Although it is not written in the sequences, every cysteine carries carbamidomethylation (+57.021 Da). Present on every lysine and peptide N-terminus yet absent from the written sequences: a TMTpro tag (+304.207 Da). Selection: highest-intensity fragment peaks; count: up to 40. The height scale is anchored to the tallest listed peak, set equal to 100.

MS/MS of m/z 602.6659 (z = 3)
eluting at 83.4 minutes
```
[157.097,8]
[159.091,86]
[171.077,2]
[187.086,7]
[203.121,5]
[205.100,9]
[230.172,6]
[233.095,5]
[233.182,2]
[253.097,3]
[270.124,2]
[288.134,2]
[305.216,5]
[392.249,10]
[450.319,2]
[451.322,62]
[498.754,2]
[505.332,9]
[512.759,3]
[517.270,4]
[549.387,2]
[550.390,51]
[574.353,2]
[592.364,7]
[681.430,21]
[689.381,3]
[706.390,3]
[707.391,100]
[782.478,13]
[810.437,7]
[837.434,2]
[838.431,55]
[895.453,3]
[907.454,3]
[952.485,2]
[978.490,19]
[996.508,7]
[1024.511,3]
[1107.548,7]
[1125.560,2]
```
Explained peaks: y1 = 451.322, y2 = 550.390, y3 = 681.430, y4 = 782.478, b1 = 392.249, b2 = 505.332, b3 = 592.364, b4 = 707.391, b5 = 838.431, b6 = 1024.511, b7 = 1125.560, b3-H2O = 574.353, b4-H2O = 689.381, b7-H2O = 1107.548, a5 = 810.437, int(TM-CO) = 205.100, int(TM) = 233.095, int(WT-H2O) = 270.124, int(WT) = 288.134, imm(W) = 159.091, tag ion = 305.216
Rank 1: SISDMWTMVK [secure]
Molecular formula: C68[13C]14H134N14[15N]4O22S2 | Calculated monoisotopic mass: 1804.9713 Da | Precursor mass error: +2.6 ppm | Share of listed intensity explained: 84% | Backbone bonds with an ion: 9 of 9 | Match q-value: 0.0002 | Protein match: Nuclear pore complex protein Nup93 (NUP93, Q8N1F7) | Species: Homo sapiens | Measured neutral mass: 1804.976 Da | Order not shown by the fragments: none

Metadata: organism=Homo sapiens. The protein sample was treated with trypsin for digestion. The data were collected using HCD fragmentation.